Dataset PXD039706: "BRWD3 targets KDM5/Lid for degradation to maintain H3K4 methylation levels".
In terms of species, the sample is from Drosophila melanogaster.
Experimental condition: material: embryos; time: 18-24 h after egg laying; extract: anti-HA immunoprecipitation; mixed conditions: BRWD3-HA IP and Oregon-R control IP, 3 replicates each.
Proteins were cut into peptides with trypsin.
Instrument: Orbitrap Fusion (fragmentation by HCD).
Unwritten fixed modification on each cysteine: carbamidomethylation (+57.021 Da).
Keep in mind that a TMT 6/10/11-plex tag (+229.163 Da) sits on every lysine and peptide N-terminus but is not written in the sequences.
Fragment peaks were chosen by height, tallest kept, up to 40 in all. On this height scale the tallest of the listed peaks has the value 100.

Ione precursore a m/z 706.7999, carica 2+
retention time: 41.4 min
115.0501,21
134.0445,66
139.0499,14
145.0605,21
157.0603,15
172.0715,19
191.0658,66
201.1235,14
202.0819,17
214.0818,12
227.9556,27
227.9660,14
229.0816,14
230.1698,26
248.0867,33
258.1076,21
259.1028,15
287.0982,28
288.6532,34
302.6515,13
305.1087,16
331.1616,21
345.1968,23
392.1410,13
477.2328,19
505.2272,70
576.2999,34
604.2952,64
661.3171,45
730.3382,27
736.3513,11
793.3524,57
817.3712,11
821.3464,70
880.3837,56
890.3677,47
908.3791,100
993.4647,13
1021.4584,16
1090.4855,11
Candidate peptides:
  DCVGCSISGGGD (very high)
Modified residues: only the fixed ones; Monoisotopic mass: 1411.5911 Da; Precursor mass error: -4.1 ppm; Explained intensity: 81%; Bond coverage: 11 of 11; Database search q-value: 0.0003; Measured neutral mass: 1411.585 Da; Order not fixed by the main ion series: none
Annotation: 134.0445 = y1 +D; 191.0658 = y2 +G; 248.0867 = y3 +G; 305.1087 = y4 +G; 392.1410 = y5 +S; 345.1968 = b1 +D; 505.2272 = b2 +C; 604.2952 = b3 +V; 661.3171 = b4 +G; 821.3464 = b5 +C; 908.3791 = b6 +S; 1021.4584 = b7 +I; 287.0982 = y4-18; 890.3677 = b6-18; 1090.4855 = b8-18; 477.2328 = a2; 576.2999 = a3; 793.3524 = a5; 880.3837 = a6; 993.4647 = a7; 115.0501 = internal GG; 145.0605 = internal SG; 172.0715 = internal GGG; 201.1235 = internal SI; 202.0819 = internal SGG; 259.1028 = internal SGGG; 230.1698 = whole tag